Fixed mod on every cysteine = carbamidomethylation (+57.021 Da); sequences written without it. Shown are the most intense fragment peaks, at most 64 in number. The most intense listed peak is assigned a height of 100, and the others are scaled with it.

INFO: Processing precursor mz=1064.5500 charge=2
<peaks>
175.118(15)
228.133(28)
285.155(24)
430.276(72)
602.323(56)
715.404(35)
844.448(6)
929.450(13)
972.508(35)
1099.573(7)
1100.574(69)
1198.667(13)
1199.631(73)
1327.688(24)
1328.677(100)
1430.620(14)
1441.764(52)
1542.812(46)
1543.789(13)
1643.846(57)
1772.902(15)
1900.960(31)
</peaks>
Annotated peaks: y1 at 175.118, y4 at 430.276, y6 at 602.323, y7 at 715.404, y8 at 844.448, y9 at 972.508, y10 at 1100.574, y11 at 1199.631, y12 at 1328.677, y13 at 1441.764, y14 at 1542.812, y15 at 1643.846, y16 at 1772.902, y18 at 1900.960, b2 at 228.133, b3 at 285.155, b9 at 929.450
Matches: {"VQGAETTLEVQQQ[Deamidated]LGDGVVR": 0.95}
PTMs: deamidation on Q13
Molecular formula: C89H150N26O34
Explained intensity: 91%
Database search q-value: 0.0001
Protein match: ATP synthase subunit beta (atpD, Q88BX4)
Protein positions: 32-51
Species: Pseudomonas putida
Measured neutral mass: 2127.085 Da
Residues whose order the peaks leave open: V1-Q2, G15-D16, G17-V19

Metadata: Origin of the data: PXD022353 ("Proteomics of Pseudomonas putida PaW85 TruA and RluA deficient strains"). The sample analysed here came from Pseudomonas putida KT2440. The enzyme used for digestion was trypsin. The instrument used was LTQ Orbitrap XL.